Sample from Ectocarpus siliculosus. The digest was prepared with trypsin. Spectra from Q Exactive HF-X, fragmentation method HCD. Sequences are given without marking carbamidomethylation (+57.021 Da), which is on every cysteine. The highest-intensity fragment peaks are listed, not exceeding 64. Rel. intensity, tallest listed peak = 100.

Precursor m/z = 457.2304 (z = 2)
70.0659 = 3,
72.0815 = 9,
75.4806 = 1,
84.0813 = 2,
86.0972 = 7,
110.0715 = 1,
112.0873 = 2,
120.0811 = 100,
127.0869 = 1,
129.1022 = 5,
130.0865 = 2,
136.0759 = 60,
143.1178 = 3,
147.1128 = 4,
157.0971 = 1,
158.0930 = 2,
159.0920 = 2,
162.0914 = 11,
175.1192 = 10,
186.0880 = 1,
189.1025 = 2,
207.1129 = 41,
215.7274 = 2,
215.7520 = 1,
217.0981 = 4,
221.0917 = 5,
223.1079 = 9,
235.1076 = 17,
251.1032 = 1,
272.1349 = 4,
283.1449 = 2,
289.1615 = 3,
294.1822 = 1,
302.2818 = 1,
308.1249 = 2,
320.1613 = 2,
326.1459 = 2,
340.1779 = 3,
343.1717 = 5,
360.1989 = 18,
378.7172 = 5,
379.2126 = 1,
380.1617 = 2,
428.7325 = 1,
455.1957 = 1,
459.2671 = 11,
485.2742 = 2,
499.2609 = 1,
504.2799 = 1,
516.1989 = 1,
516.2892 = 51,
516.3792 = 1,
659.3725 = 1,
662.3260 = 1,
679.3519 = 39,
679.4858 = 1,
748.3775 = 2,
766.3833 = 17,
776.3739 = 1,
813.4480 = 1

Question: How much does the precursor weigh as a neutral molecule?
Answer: The expression (m/z − 1.00728) × 2 evaluates to 912.446 Da.

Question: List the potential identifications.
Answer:
  FSYGVANR (confident)

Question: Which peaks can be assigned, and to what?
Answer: y1 = 175.1192, y2 = 289.1615, y3 = 360.1989, y4 = 459.2671, y5 = 516.2892, y6 = 679.3519, y6^2 = 340.1779, y7 = 766.3833, b2 = 235.1076, b4 = 455.1957, y1-17 = 158.0930, y2-17 = 272.1349, y3-17 = 343.1717, y5-17 = 499.2609, y6-17 = 662.3260, y7-18 = 748.3775, b2-18 = 217.0981, b3-18 = 380.1617, a2 = 207.1129, internal GV-28 = 129.1022, internal GV = 157.0971, internal AN = 186.0880, internal YG = 221.0917, internal SY-28 = 223.1079, internal SY = 251.1032, internal SYG = 308.1249, internal YGV = 320.1613, imm V = 72.0815, imm R-17 = 112.0873, imm F = 120.0811, imm Y = 136.0759